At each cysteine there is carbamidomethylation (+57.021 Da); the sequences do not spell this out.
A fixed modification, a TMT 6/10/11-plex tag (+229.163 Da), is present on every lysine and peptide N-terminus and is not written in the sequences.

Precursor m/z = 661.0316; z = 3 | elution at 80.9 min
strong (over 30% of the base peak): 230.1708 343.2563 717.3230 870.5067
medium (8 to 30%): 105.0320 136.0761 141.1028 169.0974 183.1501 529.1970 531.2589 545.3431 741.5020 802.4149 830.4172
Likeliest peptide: GDEEGIPAIPIDISGIR, 90%
PTMs: only the fixed ones
Monoisotopic mass: 1980.0731 Da
Share of listed intensity explained: 74%
Bonds covered: 5 of 16
Observed mass: 1980.073 Da
Assignments: internal-PA-CO 141.1028 | internal-PA 169.0974 | cleaved tag 230.1708 | b3 531.2589 | y5 545.3431 | b5 717.3230 | a6 802.4149 | b6 830.4172 | y8 870.5067

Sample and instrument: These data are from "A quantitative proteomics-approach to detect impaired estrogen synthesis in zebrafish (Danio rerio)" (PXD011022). Taxonomy: Danio rerio. Sample conditions: material: testis; time: 21 days exposure. Digestion was done with trypsin. Data were collected on Q Exactive.